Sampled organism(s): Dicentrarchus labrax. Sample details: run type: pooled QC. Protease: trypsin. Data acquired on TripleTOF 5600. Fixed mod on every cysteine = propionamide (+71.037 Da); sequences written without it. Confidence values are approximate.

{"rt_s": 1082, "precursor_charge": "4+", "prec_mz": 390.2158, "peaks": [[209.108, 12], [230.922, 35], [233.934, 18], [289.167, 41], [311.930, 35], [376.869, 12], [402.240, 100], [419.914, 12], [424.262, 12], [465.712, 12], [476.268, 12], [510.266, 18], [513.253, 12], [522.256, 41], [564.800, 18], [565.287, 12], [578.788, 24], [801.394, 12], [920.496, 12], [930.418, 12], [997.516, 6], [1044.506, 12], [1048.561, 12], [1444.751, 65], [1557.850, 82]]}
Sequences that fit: {"LSTHAKFEEILNR": 0.99}
Mods: none | Theoretical neutral mass: 1556.8311 Da | Matched intensity: 47% | Backbone bonds with an ion: 6 of 12 | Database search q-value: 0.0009 | Source protein: creatine kinase (ckmb, A0A8C4FDU7) | Residues: 306-318 | Protein's organism: Dicentrarchus labrax | Precursor neutral mass: 1556.834 Da
Peak annotations: 402.240 [y3], 1444.751 [y12], 289.167 [y2], 522.256 [b9++], 510.266 [b5], 1048.561 [y8], 513.253 [b9-H2O++], 920.496 [y7]